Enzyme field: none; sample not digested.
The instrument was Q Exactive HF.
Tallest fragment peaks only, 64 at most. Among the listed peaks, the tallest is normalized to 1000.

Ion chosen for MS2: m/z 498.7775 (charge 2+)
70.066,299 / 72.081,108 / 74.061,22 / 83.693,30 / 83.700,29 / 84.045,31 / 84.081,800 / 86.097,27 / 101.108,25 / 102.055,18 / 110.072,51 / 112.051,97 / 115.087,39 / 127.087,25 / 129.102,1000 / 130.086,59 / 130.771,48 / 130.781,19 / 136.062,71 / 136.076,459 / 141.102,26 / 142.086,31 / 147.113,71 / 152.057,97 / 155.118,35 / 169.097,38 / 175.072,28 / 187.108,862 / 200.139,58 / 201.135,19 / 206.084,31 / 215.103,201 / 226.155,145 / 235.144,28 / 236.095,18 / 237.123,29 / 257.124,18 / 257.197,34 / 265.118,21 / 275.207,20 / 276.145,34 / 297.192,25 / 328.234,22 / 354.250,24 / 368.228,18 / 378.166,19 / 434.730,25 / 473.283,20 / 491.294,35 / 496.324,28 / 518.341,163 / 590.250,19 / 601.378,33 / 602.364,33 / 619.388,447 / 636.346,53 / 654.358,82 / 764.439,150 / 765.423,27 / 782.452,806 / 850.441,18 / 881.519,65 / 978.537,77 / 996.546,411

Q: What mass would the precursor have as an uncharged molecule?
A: Subtract 1.00728 from the m/z and multiply the result by 2: 995.540 Da.

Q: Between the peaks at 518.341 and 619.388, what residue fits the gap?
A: Delta = 101.047; match: threonine (T) (residue mass 101.048).

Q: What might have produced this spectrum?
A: DVYTSRKK
Conf.: 99%

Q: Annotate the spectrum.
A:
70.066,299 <n/a> / 72.081,108 <imm(V)> / 74.061,22 <imm(T)> / 83.693,30 <n/a> / 83.700,29 <n/a> / 84.045,31 <n/a> / 84.081,800 <imm(K-NH3)> / 86.097,27 <n/a> / 101.108,25 <imm(K)> / 102.055,18 <n/a> / 110.072,51 <n/a> / 112.051,97 <n/a> / 115.087,39 <n/a> / 127.087,25 <n/a> / 129.102,1000 <y1-H2O> / 130.086,59 <y1-NH3> / 130.771,48 <n/a> / 130.781,19 <n/a> / 136.062,71 <n/a> / 136.076,459 <imm(Y)> / 141.102,26 <n/a> / 142.086,31 <n/a> / 147.113,71 <y1> / 152.057,97 <n/a> / 155.118,35 <n/a> / 169.097,38 <n/a> / 175.072,28 <n/a> / 187.108,862 <a2> / 200.139,58 <n/a> / 201.135,19 <n/a> / 206.084,31 <n/a> / 215.103,201 <b2> / 226.155,145 <n/a> / 235.144,28 <n/a> / 236.095,18 <n/a> / 237.123,29 <internal YT-CO> / 257.124,18 <n/a> / 257.197,34 <y2-H2O> / 265.118,21 <internal YT> / 275.207,20 <y2> / 276.145,34 <n/a> / 297.192,25 <n/a> / 328.234,22 <n/a> / 354.250,24 <n/a> / 368.228,18 <n/a> / 378.166,19 <b3> / 434.730,25 <n/a> / 473.283,20 <internal TSRK> / 491.294,35 <n/a> / 496.324,28 <n/a> / 518.341,163 <y4> / 590.250,19 <n/a> / 601.378,33 <y5-H2O> / 602.364,33 <y5-NH3> / 619.388,447 <y5> / 636.346,53 <n/a> / 654.358,82 <n/a> / 764.439,150 <y6-H2O> / 765.423,27 <y6-NH3> / 782.452,806 <y6> / 850.441,18 <b7> / 881.519,65 <y7> / 978.537,77 <n/a> / 996.546,411 <p>